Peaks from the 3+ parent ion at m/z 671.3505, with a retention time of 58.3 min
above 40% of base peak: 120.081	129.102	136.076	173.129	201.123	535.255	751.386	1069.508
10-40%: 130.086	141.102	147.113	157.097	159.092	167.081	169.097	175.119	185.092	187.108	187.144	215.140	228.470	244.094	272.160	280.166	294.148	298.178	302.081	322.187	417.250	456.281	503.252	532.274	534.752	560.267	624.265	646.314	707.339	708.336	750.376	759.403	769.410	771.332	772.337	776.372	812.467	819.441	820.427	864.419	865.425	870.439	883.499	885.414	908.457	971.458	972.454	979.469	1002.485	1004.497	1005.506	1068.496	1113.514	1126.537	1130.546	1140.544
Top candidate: DVKIPDTLQDQLNEQQK
P(correct): 99%
Mass error: +3.7 ppm
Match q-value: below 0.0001
From protein: Zinc finger homeobox protein 4 (ZFHX4, Q86UP3)
Position in protein: 1322-1338
Taxon: Homo sapiens
Measured neutral mass: 2011.030 Da
Residues whose order the peaks leave open: D1-I4, P5-T7, D10-Q11, E14-Q16
Interpreted peaks:
m/z 129.102: y1-H2O
m/z 130.086: y1-NH3
m/z 147.113: y1
m/z 187.108: a2
m/z 456.281: b4
m/z 532.274: y4
m/z 646.314: y5
m/z 759.403: y6
m/z 769.410: b7
m/z 870.439: y7-NH3
m/z 1002.485: y8
m/z 1113.514: y9-NH3
m/z 1130.546: y9

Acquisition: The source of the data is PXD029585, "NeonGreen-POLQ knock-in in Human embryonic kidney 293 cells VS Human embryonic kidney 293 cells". The sample analysed here came from Homo sapiens. Experimental condition: strain: HEK-293T; material: nuclear extract; extract: mNeonGreen-Trap immunoprecipitation. The proteins were cleaved with trypsin. Acquisition: HCD on Orbitrap Exploris 480.